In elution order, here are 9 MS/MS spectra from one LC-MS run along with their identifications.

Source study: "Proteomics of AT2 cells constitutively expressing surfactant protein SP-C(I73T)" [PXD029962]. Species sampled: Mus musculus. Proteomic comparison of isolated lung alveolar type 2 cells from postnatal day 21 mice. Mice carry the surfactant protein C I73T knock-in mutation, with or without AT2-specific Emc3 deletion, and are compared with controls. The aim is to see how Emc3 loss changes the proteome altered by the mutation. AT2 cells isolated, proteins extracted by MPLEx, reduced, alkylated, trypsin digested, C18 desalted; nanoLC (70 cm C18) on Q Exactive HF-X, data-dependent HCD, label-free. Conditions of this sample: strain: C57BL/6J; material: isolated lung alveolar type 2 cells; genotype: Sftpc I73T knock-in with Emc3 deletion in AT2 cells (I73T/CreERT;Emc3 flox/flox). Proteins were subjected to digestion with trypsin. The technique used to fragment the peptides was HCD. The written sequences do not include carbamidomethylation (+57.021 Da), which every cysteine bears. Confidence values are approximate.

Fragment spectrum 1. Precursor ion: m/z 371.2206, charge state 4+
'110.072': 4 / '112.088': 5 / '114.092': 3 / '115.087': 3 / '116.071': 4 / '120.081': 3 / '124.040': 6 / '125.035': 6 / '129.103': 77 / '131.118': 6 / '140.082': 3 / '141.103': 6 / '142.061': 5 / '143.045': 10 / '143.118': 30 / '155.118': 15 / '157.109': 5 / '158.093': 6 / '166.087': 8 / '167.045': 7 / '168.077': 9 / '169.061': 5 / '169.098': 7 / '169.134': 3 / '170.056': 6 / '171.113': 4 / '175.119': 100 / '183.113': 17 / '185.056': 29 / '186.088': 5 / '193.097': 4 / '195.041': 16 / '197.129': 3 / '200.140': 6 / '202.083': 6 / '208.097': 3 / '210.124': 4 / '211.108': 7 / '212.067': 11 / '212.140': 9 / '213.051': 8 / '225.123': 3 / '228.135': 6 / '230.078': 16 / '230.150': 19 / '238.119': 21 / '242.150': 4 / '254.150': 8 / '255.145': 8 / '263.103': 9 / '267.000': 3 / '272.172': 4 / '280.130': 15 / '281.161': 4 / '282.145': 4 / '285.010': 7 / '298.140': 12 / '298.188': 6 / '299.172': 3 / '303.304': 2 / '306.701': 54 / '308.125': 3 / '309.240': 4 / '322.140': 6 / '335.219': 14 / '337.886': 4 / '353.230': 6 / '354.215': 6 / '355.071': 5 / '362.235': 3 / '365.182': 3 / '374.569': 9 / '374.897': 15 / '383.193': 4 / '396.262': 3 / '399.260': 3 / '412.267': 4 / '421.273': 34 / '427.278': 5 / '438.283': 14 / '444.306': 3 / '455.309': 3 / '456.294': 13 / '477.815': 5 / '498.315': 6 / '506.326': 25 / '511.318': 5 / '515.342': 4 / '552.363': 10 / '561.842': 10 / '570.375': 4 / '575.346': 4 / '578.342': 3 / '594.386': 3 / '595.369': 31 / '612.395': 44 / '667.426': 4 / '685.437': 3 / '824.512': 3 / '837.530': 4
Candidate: DNIQGITKPAIRR (firm)
Calculated monoisotopic mass: 1480.8474 Da
Explained peaks: immonium R-NH3 (112.088); y1-H2O (157.109); y1-NH3 (158.093); y1 (175.119); a2 (202.083); b2-H2O (212.067); b2-NH3 (213.051); b2 (230.078); y5-NH3++ (298.188); internal-IQG (299.172); y5++ (306.701); y9+++ (337.886); y6-NH3++ (362.235); y7-H2O++ (412.267); y7++ (421.273); y3-NH3 (427.278); internal-PAIR (438.283); y3 (444.306); y8++ (477.815); y4-NH3 (498.315); y9++ (506.326); y4 (515.342); y10-NH3++ (561.842); y5-NH3 (595.369); y5 (612.395); y7-NH3 (824.512)

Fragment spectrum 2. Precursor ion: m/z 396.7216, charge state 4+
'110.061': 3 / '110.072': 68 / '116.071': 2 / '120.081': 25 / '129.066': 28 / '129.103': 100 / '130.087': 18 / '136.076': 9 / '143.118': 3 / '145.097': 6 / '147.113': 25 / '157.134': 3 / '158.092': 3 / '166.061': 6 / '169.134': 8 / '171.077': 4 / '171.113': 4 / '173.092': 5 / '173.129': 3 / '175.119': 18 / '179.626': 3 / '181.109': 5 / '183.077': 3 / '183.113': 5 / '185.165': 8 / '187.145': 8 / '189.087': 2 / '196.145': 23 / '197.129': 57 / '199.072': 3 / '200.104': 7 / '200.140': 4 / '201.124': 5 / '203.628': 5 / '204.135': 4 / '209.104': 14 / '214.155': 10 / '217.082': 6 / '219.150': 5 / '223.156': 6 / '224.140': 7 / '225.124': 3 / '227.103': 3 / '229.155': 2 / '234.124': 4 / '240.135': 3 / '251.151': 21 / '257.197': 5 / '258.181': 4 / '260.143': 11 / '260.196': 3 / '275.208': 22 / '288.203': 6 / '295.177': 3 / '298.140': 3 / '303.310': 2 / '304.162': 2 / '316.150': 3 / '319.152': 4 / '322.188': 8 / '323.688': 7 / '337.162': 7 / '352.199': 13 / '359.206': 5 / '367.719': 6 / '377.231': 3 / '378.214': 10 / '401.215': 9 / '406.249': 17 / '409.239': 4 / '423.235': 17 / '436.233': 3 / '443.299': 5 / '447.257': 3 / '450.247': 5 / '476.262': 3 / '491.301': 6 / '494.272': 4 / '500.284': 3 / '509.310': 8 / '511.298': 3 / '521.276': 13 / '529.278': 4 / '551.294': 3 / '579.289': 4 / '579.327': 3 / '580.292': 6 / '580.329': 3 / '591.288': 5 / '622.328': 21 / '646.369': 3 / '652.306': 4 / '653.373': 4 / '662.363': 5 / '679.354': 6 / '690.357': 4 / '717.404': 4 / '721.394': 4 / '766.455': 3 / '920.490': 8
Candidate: QIATLHAQVTDMKK (firm)
Calculated monoisotopic mass: 1582.8501 Da
Explained peaks: immonium H (110.072); y1-H2O (129.103); y1-NH3 (130.087); y1 (147.113); y3++ (203.628); a2 (214.155); b2-H2O (224.140); b2-NH3 (225.124); y2-H2O (257.197); y2-NH3 (258.181); y2 (275.208); b3-H2O (295.177); internal-VTD-H2O (298.140); internal-VTD (316.150); internal-LHA (322.188); b6-H2O++ (323.688); internal-HAQ (337.162); y6-H2O++ (352.199); b7-H2O++ (359.206); y3 (406.249); b8-H2O++ (423.235); internal-HAQV (436.233); internal-LHAQ (450.247); b5-H2O (509.310); y4 (521.276); y9++ (529.278); y5 (622.328); b6-H2O (646.369); b7-H2O (717.404); y6 (721.394); y8 (920.490)

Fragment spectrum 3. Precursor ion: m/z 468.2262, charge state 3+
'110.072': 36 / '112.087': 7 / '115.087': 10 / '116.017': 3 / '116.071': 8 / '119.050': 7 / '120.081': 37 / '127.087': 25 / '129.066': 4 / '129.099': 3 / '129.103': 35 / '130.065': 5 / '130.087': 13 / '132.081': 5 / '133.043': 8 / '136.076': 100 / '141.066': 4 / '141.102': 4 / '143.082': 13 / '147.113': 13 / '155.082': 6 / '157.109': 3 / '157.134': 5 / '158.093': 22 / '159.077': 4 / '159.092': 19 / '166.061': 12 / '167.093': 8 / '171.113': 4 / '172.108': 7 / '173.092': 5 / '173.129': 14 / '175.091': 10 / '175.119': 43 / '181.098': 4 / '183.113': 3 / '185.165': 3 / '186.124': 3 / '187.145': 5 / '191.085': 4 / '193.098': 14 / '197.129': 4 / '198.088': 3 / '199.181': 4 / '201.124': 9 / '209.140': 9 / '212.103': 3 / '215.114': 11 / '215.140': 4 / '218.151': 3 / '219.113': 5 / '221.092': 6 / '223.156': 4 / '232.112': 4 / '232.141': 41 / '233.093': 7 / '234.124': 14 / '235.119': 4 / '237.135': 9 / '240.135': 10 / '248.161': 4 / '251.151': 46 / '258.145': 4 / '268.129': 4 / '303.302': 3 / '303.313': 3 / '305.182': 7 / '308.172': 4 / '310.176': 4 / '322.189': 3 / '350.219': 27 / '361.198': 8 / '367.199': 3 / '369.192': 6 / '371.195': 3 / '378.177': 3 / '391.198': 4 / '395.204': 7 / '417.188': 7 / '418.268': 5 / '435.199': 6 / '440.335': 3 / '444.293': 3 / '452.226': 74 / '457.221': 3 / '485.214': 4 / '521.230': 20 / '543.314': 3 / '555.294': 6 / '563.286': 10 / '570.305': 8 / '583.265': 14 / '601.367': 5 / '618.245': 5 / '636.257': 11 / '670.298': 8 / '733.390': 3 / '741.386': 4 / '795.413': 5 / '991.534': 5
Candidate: IHVYGYSMGYGR (firm)
Calculated monoisotopic mass: 1401.6500 Da
Explained peaks: immonium H (110.072); immonium R-NH3 (112.087); immonium Y (136.076); y1-H2O (157.109); y1-NH3 (158.093); y1 (175.119); internal-YG-CO (193.098); internal-HV-CO (209.140); y2-NH3 (215.114); internal-YG (221.092); a2 (223.156); y2 (232.141); internal-HV (237.135); b2 (251.151); b3 (350.219); y3-NH3 (378.177); y3 (395.204); y7++ (417.188); y4-NH3 (435.199); y4 (452.226); internal-HVYG (457.221); b5 (570.305); y5 (583.265); y6 (670.298)

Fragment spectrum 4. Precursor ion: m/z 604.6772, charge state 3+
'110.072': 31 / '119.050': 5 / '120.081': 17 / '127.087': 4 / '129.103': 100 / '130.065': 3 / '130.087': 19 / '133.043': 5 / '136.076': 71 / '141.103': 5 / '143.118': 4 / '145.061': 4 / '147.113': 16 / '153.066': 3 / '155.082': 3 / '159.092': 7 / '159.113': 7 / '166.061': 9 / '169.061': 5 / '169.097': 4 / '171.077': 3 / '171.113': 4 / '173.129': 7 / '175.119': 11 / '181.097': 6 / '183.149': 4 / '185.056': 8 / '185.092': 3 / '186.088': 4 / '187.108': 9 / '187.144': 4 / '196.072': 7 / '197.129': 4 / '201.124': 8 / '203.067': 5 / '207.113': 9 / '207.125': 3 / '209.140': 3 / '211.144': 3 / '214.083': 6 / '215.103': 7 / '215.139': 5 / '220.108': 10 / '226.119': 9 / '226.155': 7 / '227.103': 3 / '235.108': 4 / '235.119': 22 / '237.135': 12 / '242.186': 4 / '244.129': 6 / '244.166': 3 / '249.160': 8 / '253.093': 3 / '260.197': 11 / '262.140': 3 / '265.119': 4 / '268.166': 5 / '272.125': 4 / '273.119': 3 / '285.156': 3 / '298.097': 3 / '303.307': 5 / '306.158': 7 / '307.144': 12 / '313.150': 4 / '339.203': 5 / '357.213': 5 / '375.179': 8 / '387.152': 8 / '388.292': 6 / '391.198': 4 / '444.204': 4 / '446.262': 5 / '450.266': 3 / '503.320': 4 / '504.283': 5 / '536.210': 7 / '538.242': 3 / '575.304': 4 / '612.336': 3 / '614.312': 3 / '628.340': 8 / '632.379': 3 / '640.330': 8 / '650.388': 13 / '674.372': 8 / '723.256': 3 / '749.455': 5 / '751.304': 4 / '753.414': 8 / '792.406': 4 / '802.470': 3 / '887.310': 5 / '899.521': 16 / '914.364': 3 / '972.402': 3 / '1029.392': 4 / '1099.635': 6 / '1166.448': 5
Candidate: VKGDVDVSLPKVEGEIK (good)
Calculated monoisotopic mass: 1811.0040 Da
Explained peaks: y1-H2O (129.103); y1-NH3 (130.087); y1 (147.113); b2-NH3 (211.144); y2-H2O (242.186); y2 (260.197); b3-NH3 (268.166); y4 (446.262); y8++ (450.266); y5 (575.304); b6 (614.312); y6 (674.372); y7 (802.470); y8 (899.521); y10 (1099.635)

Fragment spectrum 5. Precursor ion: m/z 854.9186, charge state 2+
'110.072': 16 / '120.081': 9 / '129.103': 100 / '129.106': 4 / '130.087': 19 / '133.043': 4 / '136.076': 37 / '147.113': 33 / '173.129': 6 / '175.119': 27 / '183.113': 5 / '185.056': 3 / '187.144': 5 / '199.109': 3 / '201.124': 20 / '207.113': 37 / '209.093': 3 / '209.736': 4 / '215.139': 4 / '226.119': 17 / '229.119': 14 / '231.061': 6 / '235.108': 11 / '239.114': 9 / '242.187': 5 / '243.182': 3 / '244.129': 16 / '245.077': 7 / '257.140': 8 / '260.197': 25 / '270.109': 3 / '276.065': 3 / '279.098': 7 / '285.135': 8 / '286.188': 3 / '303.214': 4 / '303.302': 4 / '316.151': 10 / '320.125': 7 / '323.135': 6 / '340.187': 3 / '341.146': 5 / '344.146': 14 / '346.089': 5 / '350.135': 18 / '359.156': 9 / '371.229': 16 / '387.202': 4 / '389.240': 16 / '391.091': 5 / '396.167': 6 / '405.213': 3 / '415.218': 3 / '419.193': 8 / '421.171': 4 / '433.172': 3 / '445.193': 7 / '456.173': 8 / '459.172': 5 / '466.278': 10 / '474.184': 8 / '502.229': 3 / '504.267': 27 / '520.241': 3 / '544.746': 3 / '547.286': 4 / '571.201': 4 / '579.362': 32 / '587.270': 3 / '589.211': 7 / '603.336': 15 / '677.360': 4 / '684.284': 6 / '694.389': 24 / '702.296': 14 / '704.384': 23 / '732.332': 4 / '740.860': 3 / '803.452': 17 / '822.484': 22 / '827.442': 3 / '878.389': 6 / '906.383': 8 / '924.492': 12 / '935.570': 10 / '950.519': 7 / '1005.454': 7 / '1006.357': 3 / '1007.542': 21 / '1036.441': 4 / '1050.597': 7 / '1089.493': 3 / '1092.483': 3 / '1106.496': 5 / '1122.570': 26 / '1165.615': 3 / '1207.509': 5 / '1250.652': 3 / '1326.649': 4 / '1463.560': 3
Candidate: IDDDKDGFVTVDELK (firm)
Calculated monoisotopic mass: 1707.8203 Da
Explained peaks: immonium F (120.081); y1-H2O (129.103); y1-NH3 (130.087); y1 (147.113); a2 (201.124); b2 (229.119); y2-H2O (242.187); y2 (260.197); a3 (316.151); internal-DGF (320.125); b3 (344.146); internal-DDD (346.089); internal-DDK (359.156); y3-H2O (371.229); y3 (389.240); internal-GFVT (405.213); internal-VTVD (415.218); internal-DGFV (419.193); internal-TVDE (445.193); b4 (459.172); internal-DDDK (474.184); y4 (504.267); b10-H2O++ (544.746); b5 (587.270); y5 (603.336); b6-H2O (684.284); b6 (702.296); y6 (704.384); y13++ (740.860); y7 (803.452); a8 (878.389); b8 (906.383); y8 (950.519); b9 (1005.454); y9 (1007.542); b10 (1106.496); y10 (1122.570)

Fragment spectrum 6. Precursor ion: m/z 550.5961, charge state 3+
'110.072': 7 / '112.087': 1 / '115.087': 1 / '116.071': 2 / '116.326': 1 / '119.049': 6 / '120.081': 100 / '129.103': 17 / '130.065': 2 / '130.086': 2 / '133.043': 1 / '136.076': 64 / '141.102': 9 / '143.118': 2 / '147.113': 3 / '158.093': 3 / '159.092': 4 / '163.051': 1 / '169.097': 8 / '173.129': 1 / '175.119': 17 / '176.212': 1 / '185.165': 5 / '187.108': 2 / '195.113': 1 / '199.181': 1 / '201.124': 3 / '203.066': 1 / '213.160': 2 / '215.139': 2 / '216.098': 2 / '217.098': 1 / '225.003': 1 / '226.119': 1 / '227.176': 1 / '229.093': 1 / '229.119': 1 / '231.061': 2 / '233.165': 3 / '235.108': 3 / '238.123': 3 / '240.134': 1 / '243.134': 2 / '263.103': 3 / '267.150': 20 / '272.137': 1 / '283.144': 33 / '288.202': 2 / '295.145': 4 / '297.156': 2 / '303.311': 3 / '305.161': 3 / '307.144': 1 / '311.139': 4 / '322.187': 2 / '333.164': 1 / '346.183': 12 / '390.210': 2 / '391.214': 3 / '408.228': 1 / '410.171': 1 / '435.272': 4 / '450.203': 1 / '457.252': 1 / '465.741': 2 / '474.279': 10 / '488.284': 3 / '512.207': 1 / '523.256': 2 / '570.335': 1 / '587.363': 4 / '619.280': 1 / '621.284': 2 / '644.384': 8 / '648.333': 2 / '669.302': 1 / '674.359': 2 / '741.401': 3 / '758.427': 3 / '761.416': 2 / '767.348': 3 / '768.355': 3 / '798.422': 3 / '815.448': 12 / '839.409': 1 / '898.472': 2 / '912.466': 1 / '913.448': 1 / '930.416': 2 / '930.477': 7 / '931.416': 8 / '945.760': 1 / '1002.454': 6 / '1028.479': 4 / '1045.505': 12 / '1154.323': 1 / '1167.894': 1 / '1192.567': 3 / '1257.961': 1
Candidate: YFFFDDGNGLKGNR (firm)
Calculated monoisotopic mass: 1648.7634 Da
Explained peaks: immonium R-NH3 (112.087); immonium F (120.081); immonium Y (136.076); y1-NH3 (158.093); y1 (175.119); internal-DD-CO (203.066); internal-GNG (229.093); internal-DD (231.061); internal-FD-CO (235.108); internal-FD (263.103); internal-FF-CO (267.150); y2-NH3 (272.137); a2 (283.144); internal-FF (295.145); b2 (311.139); y3 (346.183); y8++ (408.228); internal-FFD (410.171); y4-NH3 (457.252); y9++ (465.741); y4 (474.279); y10++ (523.256); y5-NH3 (570.335); y5 (587.363); y6 (644.384); y7-NH3 (741.401); y7 (758.427); y8-NH3 (798.422); y8 (815.448); y9-H2O (912.466); y9-NH3 (913.448); y9 (930.477); y10-NH3 (1028.479); y10 (1045.505); y11 (1192.567)

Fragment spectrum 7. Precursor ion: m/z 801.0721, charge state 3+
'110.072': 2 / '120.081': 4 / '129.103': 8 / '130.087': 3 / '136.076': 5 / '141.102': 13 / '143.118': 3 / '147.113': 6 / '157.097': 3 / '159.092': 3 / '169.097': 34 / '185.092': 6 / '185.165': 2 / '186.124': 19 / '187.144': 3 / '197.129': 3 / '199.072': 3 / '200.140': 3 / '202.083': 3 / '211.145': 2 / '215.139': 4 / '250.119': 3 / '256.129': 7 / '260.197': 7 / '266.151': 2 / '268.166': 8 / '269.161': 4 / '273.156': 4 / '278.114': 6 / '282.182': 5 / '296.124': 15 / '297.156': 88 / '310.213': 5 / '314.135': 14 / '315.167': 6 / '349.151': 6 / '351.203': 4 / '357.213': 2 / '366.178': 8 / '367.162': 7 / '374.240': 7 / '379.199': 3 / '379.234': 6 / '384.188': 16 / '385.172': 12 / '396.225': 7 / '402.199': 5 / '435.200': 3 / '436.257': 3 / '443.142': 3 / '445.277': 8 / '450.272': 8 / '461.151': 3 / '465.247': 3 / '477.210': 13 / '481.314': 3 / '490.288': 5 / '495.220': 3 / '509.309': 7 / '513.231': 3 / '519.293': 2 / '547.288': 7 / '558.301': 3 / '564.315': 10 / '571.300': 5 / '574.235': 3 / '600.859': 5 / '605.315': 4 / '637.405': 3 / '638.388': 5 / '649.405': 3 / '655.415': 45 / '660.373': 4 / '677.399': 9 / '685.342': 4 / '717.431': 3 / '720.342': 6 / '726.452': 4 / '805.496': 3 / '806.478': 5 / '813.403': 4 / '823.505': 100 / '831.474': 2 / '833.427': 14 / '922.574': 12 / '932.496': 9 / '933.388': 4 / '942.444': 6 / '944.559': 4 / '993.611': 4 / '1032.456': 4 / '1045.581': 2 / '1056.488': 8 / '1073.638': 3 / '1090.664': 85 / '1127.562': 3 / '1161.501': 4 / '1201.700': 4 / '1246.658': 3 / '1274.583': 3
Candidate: WRVENQENVSNLVIDDTELK (good)
Calculated monoisotopic mass: 2400.1921 Da
Explained peaks: y1-H2O (129.103); y1-NH3 (130.087); y1 (147.113); immonium W (159.092); y2 (260.197); y4 (490.288); b4 (571.300); y5 (605.315); b5 (685.342); y6 (720.342); b6 (813.403); y7 (833.427); y8 (932.496); b7 (942.444); y9 (1045.581); b8 (1056.488); y11 (1246.658)

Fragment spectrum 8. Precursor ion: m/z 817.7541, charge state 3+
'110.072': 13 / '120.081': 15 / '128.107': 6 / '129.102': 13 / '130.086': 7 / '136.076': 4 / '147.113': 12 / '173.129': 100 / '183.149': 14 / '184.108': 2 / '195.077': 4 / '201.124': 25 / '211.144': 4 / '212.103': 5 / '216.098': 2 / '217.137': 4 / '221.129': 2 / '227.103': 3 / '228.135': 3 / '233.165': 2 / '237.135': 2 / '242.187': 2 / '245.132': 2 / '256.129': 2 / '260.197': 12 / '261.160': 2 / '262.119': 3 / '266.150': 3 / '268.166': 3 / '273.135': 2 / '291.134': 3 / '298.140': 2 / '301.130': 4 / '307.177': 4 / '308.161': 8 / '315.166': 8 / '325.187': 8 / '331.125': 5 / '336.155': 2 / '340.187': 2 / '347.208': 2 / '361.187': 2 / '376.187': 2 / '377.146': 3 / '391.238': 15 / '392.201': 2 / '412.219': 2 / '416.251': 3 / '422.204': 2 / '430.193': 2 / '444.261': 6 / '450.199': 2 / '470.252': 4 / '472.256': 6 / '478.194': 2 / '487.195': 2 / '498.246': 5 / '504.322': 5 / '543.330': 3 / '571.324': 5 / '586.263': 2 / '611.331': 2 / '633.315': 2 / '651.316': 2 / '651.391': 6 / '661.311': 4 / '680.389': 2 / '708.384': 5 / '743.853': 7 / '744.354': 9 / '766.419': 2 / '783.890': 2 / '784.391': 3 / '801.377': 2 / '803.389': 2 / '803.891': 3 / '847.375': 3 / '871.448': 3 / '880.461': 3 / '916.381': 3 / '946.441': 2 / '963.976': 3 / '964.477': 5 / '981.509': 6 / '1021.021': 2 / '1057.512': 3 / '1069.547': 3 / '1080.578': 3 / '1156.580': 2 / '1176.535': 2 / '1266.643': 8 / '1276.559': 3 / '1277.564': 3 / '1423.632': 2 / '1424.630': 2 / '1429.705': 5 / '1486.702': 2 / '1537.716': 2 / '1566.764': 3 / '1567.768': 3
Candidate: SINPLGGFVHYGEVTNDFIMLK (firm)
Calculated monoisotopic mass: 2450.2304 Da
Explained peaks: immonium H (110.072); immonium F (120.081); y1-H2O (129.102); y1-NH3 (130.086); immonium Y (136.076); y1 (147.113); a2 (173.129); internal-PL-CO (183.149); internal-NP-CO (184.108); b2 (201.124); internal-PL (211.144); internal-NP (212.103); internal-TN (216.098); internal-IM-CO (217.137); internal-IN (228.135); internal-FI-CO (233.165); internal-VH (237.135); y2-H2O (242.187); internal-IM (245.132); y2 (260.197); internal-FI (261.160); internal-GGF (262.119); internal-PLG (268.166); internal-HY-CO (273.135); b3-NH3 (298.140); internal-HY (301.130); b3 (315.166); internal-INP (325.187); internal-TND (331.125); internal-GGFV (361.187); internal-DFI (376.187); internal-NDF (377.146); y3 (391.238); internal-FIM (392.201); b4 (412.219); internal-VTND (430.193); internal-PLGGF (472.256); internal-TNDF (478.194); internal-HYGE (487.195); y4 (504.322); internal-PLGGFV (571.324); y5 (651.391); y6 (766.419); y13++ (783.890); y13++ isotope (784.391); y7 (880.461); y17++ (963.976); y8-NH3 (964.477); y8 (981.509); y9 (1080.578); y11 (1266.643); y12 (1429.705); y13 (1566.764); y13 isotope (1567.768)

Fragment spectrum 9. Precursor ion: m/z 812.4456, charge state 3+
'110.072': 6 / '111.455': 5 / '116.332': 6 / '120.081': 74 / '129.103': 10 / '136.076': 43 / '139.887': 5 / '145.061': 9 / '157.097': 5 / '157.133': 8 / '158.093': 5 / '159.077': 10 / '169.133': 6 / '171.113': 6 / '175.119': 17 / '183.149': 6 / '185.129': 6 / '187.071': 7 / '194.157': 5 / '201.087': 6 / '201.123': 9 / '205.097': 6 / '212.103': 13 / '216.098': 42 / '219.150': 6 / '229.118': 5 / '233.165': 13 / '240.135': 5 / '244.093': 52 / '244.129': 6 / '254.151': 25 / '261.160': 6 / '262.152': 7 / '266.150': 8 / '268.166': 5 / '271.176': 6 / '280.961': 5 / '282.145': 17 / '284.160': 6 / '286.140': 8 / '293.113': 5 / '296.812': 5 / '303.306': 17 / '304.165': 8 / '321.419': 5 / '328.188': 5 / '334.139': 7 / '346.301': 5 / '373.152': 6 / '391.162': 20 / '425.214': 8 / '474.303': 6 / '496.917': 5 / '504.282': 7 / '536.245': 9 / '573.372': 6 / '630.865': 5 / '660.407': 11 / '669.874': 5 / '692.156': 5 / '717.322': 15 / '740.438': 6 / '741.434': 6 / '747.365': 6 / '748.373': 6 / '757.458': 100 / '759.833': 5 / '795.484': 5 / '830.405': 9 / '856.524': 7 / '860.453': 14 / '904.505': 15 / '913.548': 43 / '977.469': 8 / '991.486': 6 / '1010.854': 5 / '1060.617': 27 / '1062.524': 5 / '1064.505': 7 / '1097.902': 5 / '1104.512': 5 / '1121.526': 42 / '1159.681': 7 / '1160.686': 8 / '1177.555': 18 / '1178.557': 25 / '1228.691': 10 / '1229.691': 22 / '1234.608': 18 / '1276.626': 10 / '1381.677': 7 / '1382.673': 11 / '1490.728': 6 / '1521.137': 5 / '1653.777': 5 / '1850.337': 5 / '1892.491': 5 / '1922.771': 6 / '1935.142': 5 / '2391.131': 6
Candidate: KDLFQDLMADVVFGVPSVIVSR (good)
Calculated monoisotopic mass: 2434.2930 Da
Explained peaks: immonium F (120.081); y1-NH3 (158.093); y1 (175.119); b2 (244.129); internal-GVP (254.151); y2 (262.152); internal-VPS-H2O (266.150); internal-VPS (284.160); internal-ADV (286.140); internal-VFG (304.165); internal-FQD (391.162); y4 (474.303); b4 (504.282); y5 (573.372); y6 (660.407); b6 (747.365); y7 (757.458); y8 (856.524); b7 (860.453); y9 (913.548); b8 (991.486); y10 (1060.617); b9 (1062.524); y11 (1159.681); y11 isotope (1160.686); b10 (1177.555); b10 isotope (1178.557); b11 (1276.626)